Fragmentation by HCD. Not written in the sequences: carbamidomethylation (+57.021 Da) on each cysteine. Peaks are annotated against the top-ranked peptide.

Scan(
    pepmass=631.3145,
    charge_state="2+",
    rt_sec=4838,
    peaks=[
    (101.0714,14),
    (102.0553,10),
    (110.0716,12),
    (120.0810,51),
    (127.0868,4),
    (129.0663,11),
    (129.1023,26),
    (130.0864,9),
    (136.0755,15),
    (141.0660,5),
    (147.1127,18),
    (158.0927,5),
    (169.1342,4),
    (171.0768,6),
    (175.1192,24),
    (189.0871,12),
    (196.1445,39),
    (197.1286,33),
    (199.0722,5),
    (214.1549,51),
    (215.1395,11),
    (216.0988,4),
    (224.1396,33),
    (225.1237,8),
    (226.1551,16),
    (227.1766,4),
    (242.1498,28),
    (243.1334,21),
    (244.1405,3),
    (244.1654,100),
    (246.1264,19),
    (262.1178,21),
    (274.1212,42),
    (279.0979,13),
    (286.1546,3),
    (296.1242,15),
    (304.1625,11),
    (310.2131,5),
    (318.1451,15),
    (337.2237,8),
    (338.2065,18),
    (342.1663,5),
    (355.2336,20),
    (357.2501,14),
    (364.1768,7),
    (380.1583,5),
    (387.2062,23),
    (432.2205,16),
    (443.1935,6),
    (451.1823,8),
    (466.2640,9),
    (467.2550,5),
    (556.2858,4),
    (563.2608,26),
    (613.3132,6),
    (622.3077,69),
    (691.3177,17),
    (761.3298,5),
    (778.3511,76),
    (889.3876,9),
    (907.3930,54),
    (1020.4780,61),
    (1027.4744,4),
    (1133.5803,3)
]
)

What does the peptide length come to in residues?
10 residues in total.

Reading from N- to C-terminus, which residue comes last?
Arginine, i.e. R.

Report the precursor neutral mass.
1260.614 Da, obtained as 2 × (m/z − 1.00728).

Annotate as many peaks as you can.
175.1192: y1+ +R
304.1625: y2+ +E
432.2205: y3+ +Q
563.2608: y4+ +M
691.3177: y5+ +Q
778.3511: y6+ +S
907.3930: y7+ +E
1020.4780: y8+ +L
242.1498: b2+ +QL
355.2336: b3+ +L
158.0927: y1-NH3+
286.1546: y2-H2O+
761.3298: y6-NH3+
889.3876: y7-H2O+
224.1396: b2-H2O+
225.1237: b2-NH3+
337.2237: b3-H2O+
338.2065: b3-NH3+
466.2640: b4-H2O+
467.2550: b4-NH3+
101.0714: a1+
214.1549: a2+
622.3077: p-H2O++
215.1395: int(LE-CO)
216.0988: int(SQ)
227.1766: int(LL)
243.1334: int(LE)
102.0553: immonium E

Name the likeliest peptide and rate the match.
QLLESQMQER
P(correct): 0.99

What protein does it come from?
NADPH oxidase 2 (CYBB, P04839), residues 459 to 468.

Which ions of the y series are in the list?
y1, y2, y3, y4, y5, y6, y7 and y8.